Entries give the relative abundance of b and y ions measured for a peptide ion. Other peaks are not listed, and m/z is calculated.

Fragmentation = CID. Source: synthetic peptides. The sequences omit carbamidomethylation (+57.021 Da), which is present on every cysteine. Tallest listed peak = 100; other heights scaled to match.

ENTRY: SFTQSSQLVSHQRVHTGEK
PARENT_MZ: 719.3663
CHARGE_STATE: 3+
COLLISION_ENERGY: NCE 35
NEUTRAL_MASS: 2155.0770
mz         Rel. Int.  label
--------------------------------
235.108    5          b2
276.155    2          y2
286.145    1          y5++
333.177    1          y3
336.155    4          b3
413.730    2          y7++
434.225    3          y4
464.214    1          b4
477.759    3          y8++
546.289    3          y9++
551.246    2          b5
571.283    1          y5
589.805    21         y10++
601.794    10         b11++
638.278    5          b6
639.339    8          y11++
665.823    12         b12++
695.881    11         y12++
743.873    2          b13++
759.910    8          y13++
766.337    1          b7
793.408    2          b14++
803.426    31         y14++
826.453    2          y7
846.942    77         y15++
861.937    4          b15++
879.421    3          b8
910.972    55         y16++
912.461    7          b16++
954.512    1          y8
961.496    100        y17++
978.489    2          b9
1005.493   13         b18++
1035.030   1          y18++
1065.521   1          b10
1091.570   1          y9
1178.603   1          y10
1202.580   1          b11
1277.671   1          y11
1330.639   1          b12
1390.755   1          y12
1486.740   1          b13

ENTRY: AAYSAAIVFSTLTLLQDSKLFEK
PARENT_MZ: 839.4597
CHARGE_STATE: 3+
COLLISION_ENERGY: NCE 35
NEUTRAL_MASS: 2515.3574
mz         Rel. Int.  label
--------------------------------
276.155    1          y2
306.145    1          b3
332.705    1          y5++
376.221    1          y6++
393.177    3          b4
423.224    1          y3
433.735    1          y7++
464.214    5          b5
535.251    7          b6
536.308    2          y4
554.306    1          y9++
610.848    1          y10++
648.335    7          b7
661.372    4          y11++
664.403    1          y5
717.914    2          y12++
747.404    8          b8
751.435    2          y6
768.438    10         y13++
811.954    26         y14++
866.462    1          y7
885.488    47         y15++
894.472    5          b9
935.022    67         y16++
981.504    3          b10
991.564    61         y17++
994.520    1          y8
1027.083   100        y18++
1047.578   1          b20++
1062.601   44         y19++
1082.552   1          b11
1106.117   53         y20++
1107.604   4          y9
1121.112   1          b21++
1185.633   1          b22++
1187.649   43         y21++
1195.636   1          b12
1220.688   1          y10
1223.167   1          y22++
1321.736   1          y11
1434.820   1          y12
1535.868   1          y13
1650.910   1          b16

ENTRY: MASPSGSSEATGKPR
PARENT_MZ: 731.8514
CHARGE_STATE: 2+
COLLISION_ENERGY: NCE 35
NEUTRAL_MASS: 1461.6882
mz         Rel. Int.  label
--------------------------------
203.085    1          b2
272.172    16         y2
290.117    3          b3
387.170    1          b4
400.267    3          y3
423.227    1          y8++
457.288    10         y4
466.743    1          y9++
474.202    1          b5
495.254    5          y10++
531.223    1          b6
538.770    5          y11++
558.336    9          y5
587.297    100        y12++
596.269    1          b13++
618.255    1          b7
629.373    12         y6
630.813    96         y13++
666.331    11         y14++
705.287    2          b8
758.416    7          y7
834.330    2          b9
845.448    15         y8
905.367    3          b10
932.480    8          y9
989.501    15         y10
1006.415   3          b11
1063.436   1          b12
1076.533   8          y11
1173.586   21         y12
1191.531   6          b13
1260.618   4          y13
1288.584   1          b14
1331.655   1          y14

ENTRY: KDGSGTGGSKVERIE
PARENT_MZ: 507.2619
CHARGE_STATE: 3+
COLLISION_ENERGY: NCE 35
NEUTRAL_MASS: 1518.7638
mz         Rel. Int.  label
--------------------------------
148.060    1          y1
209.126    1          y3++
223.106    1          b5++
244.129    1          b2
261.145    1          y2
301.151    1          b3
302.140    1          b7++
323.182    2          y5++
374.167    1          b9++
387.229    1          y6++
388.183    1          b4
417.246    2          y3
430.745    1          y7++
438.215    1          b10++
445.204    1          b5
459.256    1          y8++
487.749    4          b11++
487.767    4          y9++
538.291    1          y10++
546.252    8          b6
546.288    8          y4
552.270    1          b12++
566.801    4          y11++
603.273    1          b7
610.318    4          y12++
630.321    3          b13++
638.828    37         y13++
645.357    13         y5
660.295    1          b8
686.863    15         b14++
696.342    100        y14++
747.327    3          b9
773.452    1          y6
860.484    1          y7
875.422    1          b10
917.505    1          y8
974.490    1          b11
974.527    1          y9
1075.574   1          y10
1103.533   1          b12
1132.596   1          y11
1219.628   1          y12

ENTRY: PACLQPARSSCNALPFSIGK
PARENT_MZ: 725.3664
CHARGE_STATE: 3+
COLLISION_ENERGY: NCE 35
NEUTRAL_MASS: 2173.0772
mz         Rel. Int.  label
--------------------------------
204.134    1          y2
276.163    1          y5++
317.218    1          y3
324.689    1          y6++
329.128    14         b3
381.231    1          y7++
404.250    1          y4
442.212    7          b4
447.734    2          b8++
491.250    1          b9++
534.766    2          b10++
551.319    1          y5
553.787    1          y10++
570.270    18         b5
597.303    1          y11++
614.782    3          b11++
648.372    24         y6
667.323    1          b6
671.803    3          b12++
707.322    13         b13++
718.869    2          y13++
738.360    1          b7
761.456    6          y7
763.864    14         b14++
802.914    100        y15++
812.390    1          b15++
832.493    2          y8
866.944    31         y16++
894.461    2          b8
923.486    28         y17++
929.440    2          b17++
946.536    3          y9
981.493    1          b9
985.982    1          b18++
1014.493   1          b19++
1039.020   11         y19++
1068.526   2          b10
1106.566   1          y10
1193.598   1          y11
1228.556   1          b11
1280.630   1          y12
1342.599   1          b12
1413.636   1          b13
1526.720   1          b14

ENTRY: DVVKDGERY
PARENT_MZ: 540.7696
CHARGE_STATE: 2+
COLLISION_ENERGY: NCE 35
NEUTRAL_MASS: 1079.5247
mz         Rel. Int.  label
--------------------------------
182.081    2          y1
215.103    19         b2
279.150    1          b5++
314.171    7          b3
320.140    1          y5++
338.182    5          y2
372.182    1          b7++
384.188    26         y6++
433.722    39         y7++
442.266    5          b4
450.233    12         b8++
467.225    1          y3
483.256    16         y8++
524.246    41         y4
557.293    15         b5
614.314    1          b6
639.273    100        y5
743.357    1          b7
767.368    29         y6
866.437    10         y7
899.458    1          b8
965.505    1          y8

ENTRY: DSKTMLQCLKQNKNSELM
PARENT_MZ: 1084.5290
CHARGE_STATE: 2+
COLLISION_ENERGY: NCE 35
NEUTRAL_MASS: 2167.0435
mz         Rel. Int.  label
--------------------------------
331.161    1          b3
392.185    2          y3
432.209    1          b4
479.217    3          y4
539.257    4          b9++
546.279    4          y9++
563.249    4          b5
593.260    2          y5
603.305    3          b10++
667.334    4          b11++
676.333    6          b6
721.355    6          y6
724.355    4          b12++
788.403    15         b13++
803.408    1          y13++
804.392    17         b7
835.398    9          y7
845.424    12         b14++
868.928    5          y14++
888.940    14         b15++
919.452    24         y15++
953.461    42         b16++
963.456    9          y8
964.423    10         b8
983.500    6          y16++
1010.004   68         b17++
1027.016   100        y17++
1091.551   4          y9
1204.635   8          y10
1205.602   10         b10
1333.660   3          b11
1364.666   14         y11
1447.703   20         b12
1492.725   6          y12
1575.798   8          b13
1605.809   7          y13
1689.841   2          b14
1736.849   3          y14
1776.873   1          b15
1837.897   1          y15

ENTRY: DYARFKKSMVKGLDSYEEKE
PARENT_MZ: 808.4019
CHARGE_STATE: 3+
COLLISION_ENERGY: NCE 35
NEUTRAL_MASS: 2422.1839
mz         Rel. Int.  label
--------------------------------
276.155    5          y2
279.098    1          b2
327.156    1          b5++
349.156    1          y5++
350.135    1          b3
391.203    1          b6++
405.198    6          y3
450.185    1          y7++
455.251    3          b7++
506.236    3          b4
534.241    3          y4
535.238    1          y9++
564.287    5          b9++
599.285    3          y10++
613.821    29         b10++
648.820    3          y11++
653.304    4          b5
677.869    49         b11++
697.304    7          y5
706.379    8          b12++
714.340    4          y12++
757.856    7          y13++
762.921    23         b13++
781.399    17         b6
784.336    22         y6
820.435    30         b14++
863.951    3          b15++
885.951    6          y15++
899.363    7          y7
909.494    9          b7
945.483    16         b16++
959.485    8          y16++
996.526    4          b8
1010.004   69         b17++
1012.447   7          y8
1037.536   2          y17++
1069.468   26         y9
1074.525   100        b18++
1127.567   4          b9
1138.573   10         b19++
1154.586   1          y19++
1197.563   9          y10
1226.635   7          b10
1296.632   2          y11
1354.730   1          b11
1411.751   1          b12
1427.672   1          y12
1514.704   1          y13
1524.836   1          b13
1639.862   1          b14
1642.799   1          y14

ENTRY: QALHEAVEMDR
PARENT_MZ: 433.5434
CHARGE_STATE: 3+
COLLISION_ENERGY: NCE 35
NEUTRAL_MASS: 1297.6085
mz         Rel. Int.  label
--------------------------------
175.119    14         y1
200.103    2          b2
211.097    2          y3++
225.627    3          b4++
275.618    6          y4++
290.146    11         y2
290.148    11         b5++
313.187    2          b3
325.152    18         y5++
325.666    18         b6++
360.671    4          y6++
375.201    12         b7++
421.186    75         y3
425.192    28         y7++
439.722    1          b8++
450.246    3          b4
493.722    4          y8++
505.242    1          b9++
550.229    100        y4
550.264    100        y9++
579.289    6          b5
585.782    7          y10++
649.297    28         y5
650.326    12         b6
720.334    11         y6
749.394    2          b7
849.377    2          y7
878.437    1          b8

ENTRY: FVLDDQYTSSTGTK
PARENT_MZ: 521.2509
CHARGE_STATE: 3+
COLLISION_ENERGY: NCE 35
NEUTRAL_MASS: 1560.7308
mz         Rel. Int.  label
--------------------------------
153.095    1          y3++
247.134    83         y5++
247.144    83         b2
248.160    8          y2
290.650    2          y6++
305.182    3          y3
341.174    17         y7++
360.228    25         b3
406.230    10         y4
475.255    27         b4
493.262    22         y5
544.249    5          y10++
580.294    43         y6
590.282    74         b5
601.762    4          y11++
658.304    100        y12++
681.341    70         y7
707.838    2          y13++
718.341    79         b6
844.405    11         y8
881.404    38         b7
982.452    5          b8
1069.484   2          b9
1087.490   1          y10

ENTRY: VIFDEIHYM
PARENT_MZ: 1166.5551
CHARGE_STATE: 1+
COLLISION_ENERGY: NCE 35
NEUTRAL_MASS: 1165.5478
mz         Rel. Int.  label
--------------------------------
360.228    1          b3
450.181    20         y3
475.255    1          b4
563.265    4          y4
604.298    7          b5
692.307    4          y5
717.382    9          b6
807.334    3          y6
854.441    57         b7
954.403    8          y7
1017.504   100        b8
1067.487   1          y8

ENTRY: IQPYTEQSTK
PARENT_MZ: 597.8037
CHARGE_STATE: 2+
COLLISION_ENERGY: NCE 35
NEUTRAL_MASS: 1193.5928
mz         Rel. Int.  label
--------------------------------
242.150    25         b2
248.160    1          y2
296.650    1          y5++
335.193    1          y3
339.203    1          b3
428.706    1          y7++
463.251    1          y4
477.232    19         y8++
502.266    1          b4
541.262    1          y9++
592.294    1          y5
603.314    1          b5
693.341    1          y6
732.356    1          b6
856.405    1          y7
860.415    1          b7
947.447    1          b8
953.457    100        y8
1048.495   1          b9
1081.516   1          y9

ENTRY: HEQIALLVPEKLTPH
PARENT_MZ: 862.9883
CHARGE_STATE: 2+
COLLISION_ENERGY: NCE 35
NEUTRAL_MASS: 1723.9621
mz         Rel. Int.  label
--------------------------------
253.130    7          y2
267.109    2          b2
354.177    4          y3
395.167    3          b3
403.232    1          b7++
411.229    1          y7++
460.764    1          y8++
467.261    1          y4
501.293    1          b9++
508.251    12         b4
517.306    1          y9++
579.289    11         b5
595.356    8          y5
609.366    1          y11++
629.861    1          b11++
686.403    2          b12++
692.373    26         b6
724.399    1          y6
729.938    7          y13++
736.927    9          b13++
785.454    11         b14++
794.459    15         y14++
805.457    40         b7
821.452    100        y7
904.525    97         b8
920.520    37         y8
1001.578   1          b9
1033.604   22         y9
1130.620   4          b10
1146.688   15         y10
1217.725   17         y11
1258.715   2          b11
1330.809   4          y12
1371.799   6          b12
1458.868   7          y13
1472.847   52         b13
1569.900   1          b14
1587.911   1          y14